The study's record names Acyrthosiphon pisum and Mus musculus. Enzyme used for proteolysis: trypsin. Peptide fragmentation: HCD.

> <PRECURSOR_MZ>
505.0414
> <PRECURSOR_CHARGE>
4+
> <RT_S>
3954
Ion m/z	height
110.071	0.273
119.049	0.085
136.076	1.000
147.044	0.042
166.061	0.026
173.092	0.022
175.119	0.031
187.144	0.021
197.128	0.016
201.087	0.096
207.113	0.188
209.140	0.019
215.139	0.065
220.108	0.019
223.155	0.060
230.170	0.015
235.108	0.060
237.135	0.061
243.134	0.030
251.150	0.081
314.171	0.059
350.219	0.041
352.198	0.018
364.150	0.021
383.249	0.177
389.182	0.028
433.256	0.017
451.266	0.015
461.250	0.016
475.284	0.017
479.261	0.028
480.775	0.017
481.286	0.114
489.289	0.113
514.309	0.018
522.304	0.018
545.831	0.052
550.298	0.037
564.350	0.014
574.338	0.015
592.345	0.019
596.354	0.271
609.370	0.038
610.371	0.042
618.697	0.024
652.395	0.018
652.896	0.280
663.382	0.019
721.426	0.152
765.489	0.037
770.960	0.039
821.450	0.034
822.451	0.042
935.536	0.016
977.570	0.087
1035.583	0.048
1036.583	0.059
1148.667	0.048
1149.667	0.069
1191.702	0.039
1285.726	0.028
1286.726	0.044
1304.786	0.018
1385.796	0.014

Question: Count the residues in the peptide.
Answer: A total of 15 residues.

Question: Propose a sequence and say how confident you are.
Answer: YAEIVHLTLPDGTK(+304.21)R
Confidence: confident, 99%

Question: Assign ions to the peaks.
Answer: 136.076 imm. Y, 652.896 y9^2, 110.071 imm. H, 596.354 y8^2, 207.113 a2, 383.249 y4^2, 721.426 y10^2, 481.286 y10^3, 489.289 y6^2, 201.087 internal AE, 977.570 y6, 251.150 internal HL, 215.139 internal LT, 237.135 internal VH, 235.108 b2, 223.155 internal HL-CO, 314.171 internal AEI, 545.831 y7^2, 350.219 internal IVH, 1191.702 y8, 770.960 y11^2, 765.489 y4, 175.119 y1, 243.134 internal EI, 479.261 internal EIVH, 618.697 y14^3, 173.092 internal AE-CO, 187.144 internal LT-CO, 364.150 b3, 209.140 internal VH-CO, 352.198 internal HLT, 1304.786 y9, 514.309 y11^3, 480.775 y6-NH3^2, 197.128 internal LT-H2O, 451.266 internal VHLT

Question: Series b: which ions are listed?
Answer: b2 and b3.

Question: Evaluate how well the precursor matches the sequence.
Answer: The expected m/z is 505.0405, making the error +1.8 ppm.

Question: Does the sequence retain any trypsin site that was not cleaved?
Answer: 1; cleavage was missed after K14.

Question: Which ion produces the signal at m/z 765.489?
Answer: At m/z 765.489 the ion is y4, which denotes the last 4 residues (GTKR), charge 1+.